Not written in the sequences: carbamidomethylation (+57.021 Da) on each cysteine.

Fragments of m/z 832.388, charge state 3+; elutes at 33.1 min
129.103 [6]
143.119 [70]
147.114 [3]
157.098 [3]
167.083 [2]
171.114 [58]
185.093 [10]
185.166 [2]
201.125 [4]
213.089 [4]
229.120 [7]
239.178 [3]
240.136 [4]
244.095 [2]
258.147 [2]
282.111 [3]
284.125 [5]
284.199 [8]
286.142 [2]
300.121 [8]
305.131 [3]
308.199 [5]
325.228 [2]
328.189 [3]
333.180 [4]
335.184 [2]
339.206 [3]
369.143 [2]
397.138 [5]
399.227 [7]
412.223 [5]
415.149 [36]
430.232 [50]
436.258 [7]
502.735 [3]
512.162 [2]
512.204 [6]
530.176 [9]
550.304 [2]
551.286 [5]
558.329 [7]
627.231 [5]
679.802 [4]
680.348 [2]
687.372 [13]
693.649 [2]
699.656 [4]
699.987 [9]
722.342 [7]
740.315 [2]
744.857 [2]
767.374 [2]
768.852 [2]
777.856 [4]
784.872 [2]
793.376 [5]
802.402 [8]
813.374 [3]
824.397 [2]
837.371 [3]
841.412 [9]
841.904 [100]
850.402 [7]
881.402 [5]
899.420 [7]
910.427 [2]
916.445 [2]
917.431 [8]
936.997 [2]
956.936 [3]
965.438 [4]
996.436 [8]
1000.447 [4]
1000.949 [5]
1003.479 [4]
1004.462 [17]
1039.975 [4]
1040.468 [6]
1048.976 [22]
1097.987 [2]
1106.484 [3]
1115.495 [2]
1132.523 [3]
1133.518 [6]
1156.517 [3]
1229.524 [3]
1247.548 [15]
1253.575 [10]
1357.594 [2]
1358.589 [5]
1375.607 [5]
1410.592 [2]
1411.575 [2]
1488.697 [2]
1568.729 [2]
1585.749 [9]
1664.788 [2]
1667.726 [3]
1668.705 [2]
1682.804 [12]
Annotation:
147.114: y1
333.180: y3
430.232: y4
558.329: y5
687.372: y6
802.402: y7
917.431: y8
1004.462: y9
502.735: y9++
1133.518: y10
1247.548: y11
1375.607: y12
1488.697: y13
744.857: y13++
1585.749: y14
793.376: y14++
1682.804: y15
841.904: y15++
899.420: y16++
956.936: y17++
1000.447: y18++
1048.976: y19++
1106.484: y20++
171.114: b2
284.199: b3
399.227: b4
813.374: b8
910.427: b9
129.103: y1-H2O
258.147: y2-H2O
412.223: y4-H2O
335.184: y6-H2O++
1115.495: y10-H2O
1357.594: y12-H2O
1358.589: y12-NH3
679.802: y12-NH3++
1568.729: y14-NH3
784.872: y14-NH3++
1664.788: y15-H2O
1039.975: y19-H2O++
1040.468: y19-NH3++
1097.987: y20-NH3++
143.119: a2
157.098: int PS-CO
167.083: int PS-H2O
185.093: int PS
201.125: int ID-CO
213.089: int DP
229.120: int ID
244.095: int NE
282.111: int DPS-H2O
284.125: int PGE
300.121: int DPS
308.199: int PPL
328.189: int VID
339.206: int PLQ
415.149: int DPSD
436.258: int PPLQ
512.204: int PSDDP
550.304: int PPLQN
1000.949: y18++ isotope
Peptide: AVIDPSDDPPLQNESN[+0.9840]DEKPGEK
Confidence in the match: very likely
Modifications: deamidation on N16
Elemental formula: C104H163N27O44
Theoretical neutral mass: 2494.1347 Da
Backbone bonds with an ion: 20 of 22
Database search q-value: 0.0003
Protein: La-related protein 1-like (LOC113508673, A0A7E5X2W4)
Protein's organism: Trichoplusia ni
Observed mass: 2494.142 Da
Order taken from the database: A1-V2, G21-E22

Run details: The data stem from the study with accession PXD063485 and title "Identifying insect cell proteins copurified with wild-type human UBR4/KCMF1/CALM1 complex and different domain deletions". Species sampled: Trichoplusia ni. Conditions of this sample: strain: High Five cells; material: purified recombinant human UBR4/KCMF1/CALM1 complex with copurified insect proteins; extract: HisTrap affinity and size-exclusion purification. The sample was digested using trypsin. The spectra come from Orbitrap Exploris 480, and fragmentation was by HCD.